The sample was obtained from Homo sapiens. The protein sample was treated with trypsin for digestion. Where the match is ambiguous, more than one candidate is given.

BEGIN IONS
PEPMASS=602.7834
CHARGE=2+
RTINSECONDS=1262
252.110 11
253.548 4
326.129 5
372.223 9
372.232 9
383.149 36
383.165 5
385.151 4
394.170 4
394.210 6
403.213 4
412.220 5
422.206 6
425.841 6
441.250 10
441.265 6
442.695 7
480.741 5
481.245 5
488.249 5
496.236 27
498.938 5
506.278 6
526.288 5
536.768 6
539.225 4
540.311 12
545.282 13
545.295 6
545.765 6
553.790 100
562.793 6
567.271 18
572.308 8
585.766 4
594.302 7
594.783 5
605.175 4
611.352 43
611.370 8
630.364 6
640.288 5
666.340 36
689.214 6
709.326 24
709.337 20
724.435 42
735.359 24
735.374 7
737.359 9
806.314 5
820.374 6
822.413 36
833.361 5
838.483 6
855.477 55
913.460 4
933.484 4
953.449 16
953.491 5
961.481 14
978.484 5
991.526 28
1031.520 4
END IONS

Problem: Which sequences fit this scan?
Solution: GGHMIAVS[Phospho]PQK
Match probability: 0.99

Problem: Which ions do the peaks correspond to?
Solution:
- 553.790: precursor-H3PO4++
- 855.477: y8-H3PO4
- 611.352: y6-H3PO4
- 724.435: y7-H3PO4
- 383.149: b4
- 822.413: y7
- 666.340: b7
- 496.236: b5
- 709.326: y6
- 735.359: b8-H3PO4
- 567.271: b6
- 953.449: y8
- 540.311: y5-H3PO4
- 252.110: b3
- 441.250: y4-H3PO4
- 372.223: y3
- 545.765: y9++
- 481.245: b10-H3PO4++ 13C
- 480.741: b10-H3PO4++
- 326.129: GHM internal
- 539.225: y4

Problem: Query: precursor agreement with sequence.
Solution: Theoretical m/z 602.7808; mass error +4.2 ppm.

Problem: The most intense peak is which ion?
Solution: m/z 553.790, ion precursor-H3PO4++, the whole peptide after loss of phosphoric acid.

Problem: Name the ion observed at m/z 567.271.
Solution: m/z 567.271 = b6; the first 6 residues (GGHMIA), charge 1+.